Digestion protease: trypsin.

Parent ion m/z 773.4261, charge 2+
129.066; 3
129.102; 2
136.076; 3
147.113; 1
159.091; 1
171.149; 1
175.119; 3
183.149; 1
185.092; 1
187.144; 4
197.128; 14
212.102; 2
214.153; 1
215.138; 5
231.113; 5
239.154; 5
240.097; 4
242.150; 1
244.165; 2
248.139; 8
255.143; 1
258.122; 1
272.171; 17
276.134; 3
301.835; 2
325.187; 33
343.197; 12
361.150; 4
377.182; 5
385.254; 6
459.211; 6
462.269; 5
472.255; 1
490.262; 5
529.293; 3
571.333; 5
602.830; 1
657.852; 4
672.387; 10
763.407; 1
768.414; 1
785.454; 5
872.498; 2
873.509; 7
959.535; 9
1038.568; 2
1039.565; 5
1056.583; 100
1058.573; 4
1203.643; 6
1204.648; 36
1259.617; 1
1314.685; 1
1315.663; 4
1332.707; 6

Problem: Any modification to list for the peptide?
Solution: No, there is none to report.

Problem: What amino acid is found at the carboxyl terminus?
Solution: R, that is, arginine.

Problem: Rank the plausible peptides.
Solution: LTQFPSSITWIPR (prob. 99%)

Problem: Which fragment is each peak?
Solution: y(1) at 175.119; y(2) at 272.171; y(3) at 385.254; y(4) at 571.333; y(5) at 672.387; y(7) at 872.498; y(8) at 959.535; y(9) at 1056.583; y(10) at 1203.643; b(2) at 215.138; b(3) at 343.197; b(4) at 490.262; y(2)-17 at 255.143; y(9)-18 at 1038.568; y(9)-17 at 1039.565; y(11)-17 at 1314.685; y(11)-17^2+ at 657.852; b(2)-18 at 197.128; b(3)-18 at 325.187; b(4)-18 at 472.255; a(2) at 187.144; a(4) at 462.269; internal-PS at 185.092; internal-QF-28 at 248.139; internal-QF at 276.134; internal-TQF at 377.182; imm W at 159.091

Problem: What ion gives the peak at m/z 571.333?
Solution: m/z 571.333, ion y(4), the last 4 residues (WIPR), charge 1+.